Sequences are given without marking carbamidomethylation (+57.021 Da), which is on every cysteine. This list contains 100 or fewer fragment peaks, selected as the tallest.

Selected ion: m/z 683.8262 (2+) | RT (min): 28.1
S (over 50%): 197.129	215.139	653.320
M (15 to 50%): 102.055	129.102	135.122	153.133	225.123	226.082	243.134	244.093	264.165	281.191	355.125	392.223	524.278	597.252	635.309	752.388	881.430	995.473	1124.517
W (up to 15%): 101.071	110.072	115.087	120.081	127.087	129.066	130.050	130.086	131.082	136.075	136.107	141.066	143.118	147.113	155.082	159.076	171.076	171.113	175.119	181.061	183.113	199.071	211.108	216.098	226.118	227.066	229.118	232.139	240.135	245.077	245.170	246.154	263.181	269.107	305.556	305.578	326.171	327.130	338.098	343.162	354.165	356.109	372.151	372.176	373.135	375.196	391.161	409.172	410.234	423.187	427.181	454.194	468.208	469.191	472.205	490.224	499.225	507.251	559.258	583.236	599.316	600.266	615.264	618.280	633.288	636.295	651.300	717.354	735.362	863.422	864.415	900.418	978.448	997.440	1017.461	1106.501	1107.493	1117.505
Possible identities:
1. ELENEVENEQK(+6.02)	0.99
Modified residues: a heavy SILAC label on K11; Formula: C49[13C]6H89N15O25; Monoisotopic mass: 1365.6355 Da; Bond coverage: 9 of 10; Observed mass: 1365.638 Da; Residues the ladder does not order: E1-L2
Fragment matches:
ion	m/z
a2	215.139
y5	653.320
y6	752.388
a1	102.055
y1-H2O	135.122
internal EN	244.093
b2-H2O	225.123
y4	524.278
y8	995.473
b2	243.134
internal EN-H2O	226.082
y1	153.133
y2-NH3	264.165
y9	1124.517
b5-H2O	597.252
y2	281.191
internal ENE-H2O	355.125
y3-H2O	392.223
y7	881.430
y5-H2O	635.309
internal ENE	373.135
b3-H2O	354.165
y2-H2O	263.181
y1-NH3	136.107
y4-NH3	507.251
y7-H2O	863.422
y5-NH3	636.295
internal EN-CO	216.098
internal ENEV	472.205
y8-NH3	978.448
y9-NH3	1107.493
y3	410.234
y9-H2O	1106.501
internal NEQ	372.151
internal NEV	343.162
b4-H2O	468.208
b4-NH3	469.191
imm. Q	101.071
internal EV	229.118
b3	372.176
b5	615.264
y6-NH3	735.362
internal EV-H2O	211.108

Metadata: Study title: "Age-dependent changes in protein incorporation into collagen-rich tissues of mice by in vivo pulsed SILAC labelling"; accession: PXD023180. The sample was prepared from Mus musculus. Experimental condition: treatment: pulsed SILAC heavy lysine diet. Enzyme used for proteolysis: trypsin. The peptide ions were fragmented by HCD.